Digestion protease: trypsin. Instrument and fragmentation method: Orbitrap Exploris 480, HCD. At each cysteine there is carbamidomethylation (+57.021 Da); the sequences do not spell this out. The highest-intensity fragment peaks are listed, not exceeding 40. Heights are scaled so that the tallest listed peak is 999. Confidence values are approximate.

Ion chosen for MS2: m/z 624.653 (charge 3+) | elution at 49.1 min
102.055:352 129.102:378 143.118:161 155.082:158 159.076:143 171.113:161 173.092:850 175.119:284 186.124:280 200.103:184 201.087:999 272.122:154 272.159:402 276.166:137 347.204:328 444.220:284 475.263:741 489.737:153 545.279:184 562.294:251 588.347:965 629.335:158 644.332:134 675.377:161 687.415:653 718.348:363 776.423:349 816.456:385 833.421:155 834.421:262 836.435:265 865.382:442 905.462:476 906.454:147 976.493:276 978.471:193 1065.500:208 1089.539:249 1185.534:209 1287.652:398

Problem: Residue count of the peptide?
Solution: 18 amino acid residues.

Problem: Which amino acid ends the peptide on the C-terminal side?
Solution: Arginine, written R.

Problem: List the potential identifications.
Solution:
1. AEAQGKPADSTEVLQATR, 99%

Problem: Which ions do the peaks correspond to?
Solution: {"201.087": "b2", "588.347": "y5", "173.092": "a2", "475.263": "y4", "687.415": "y6", "1287.652": "y12", "816.456": "y7", "102.055": "imm. E", "347.204": "y3", "175.119": "y1", "186.124": "GK internal", "836.435": "y16^2", "1185.534": "b12", "200.103": "AQ internal", "272.122": "b3", "276.166": "y2", "644.332": "y12^2"}
Likely also present: IACETLATTNR/2 at m/z 625.31, with y5 562.294, y6 675.377, y7 776.423, y8 905.462, y9 1065.500